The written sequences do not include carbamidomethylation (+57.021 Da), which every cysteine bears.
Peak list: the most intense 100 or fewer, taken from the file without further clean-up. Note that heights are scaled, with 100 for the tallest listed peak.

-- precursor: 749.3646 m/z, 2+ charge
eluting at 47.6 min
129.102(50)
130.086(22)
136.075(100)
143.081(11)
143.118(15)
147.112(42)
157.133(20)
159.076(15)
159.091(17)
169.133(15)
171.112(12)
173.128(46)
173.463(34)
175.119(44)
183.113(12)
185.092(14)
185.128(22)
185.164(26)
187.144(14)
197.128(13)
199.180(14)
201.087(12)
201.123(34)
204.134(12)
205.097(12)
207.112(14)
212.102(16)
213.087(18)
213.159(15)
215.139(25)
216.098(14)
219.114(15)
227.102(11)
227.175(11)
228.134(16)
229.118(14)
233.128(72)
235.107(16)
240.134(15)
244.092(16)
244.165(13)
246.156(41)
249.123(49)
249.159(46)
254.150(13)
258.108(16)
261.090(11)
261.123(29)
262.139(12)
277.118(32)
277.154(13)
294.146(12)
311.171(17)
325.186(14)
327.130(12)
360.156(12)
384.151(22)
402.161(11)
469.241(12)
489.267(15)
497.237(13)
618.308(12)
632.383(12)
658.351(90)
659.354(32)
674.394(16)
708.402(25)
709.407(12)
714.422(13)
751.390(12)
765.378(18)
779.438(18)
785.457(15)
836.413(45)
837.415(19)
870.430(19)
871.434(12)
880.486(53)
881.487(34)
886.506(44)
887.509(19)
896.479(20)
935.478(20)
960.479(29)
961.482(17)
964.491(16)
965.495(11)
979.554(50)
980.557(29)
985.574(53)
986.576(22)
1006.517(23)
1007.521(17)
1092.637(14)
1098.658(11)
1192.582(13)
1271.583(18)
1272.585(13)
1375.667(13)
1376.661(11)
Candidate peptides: no reliable match

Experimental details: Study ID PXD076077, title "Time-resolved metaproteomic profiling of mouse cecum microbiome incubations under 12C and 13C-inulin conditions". Peptides were produced with trypsin as the protease. The instrument was Orbitrap Fusion, and the fragmentation method was HCD.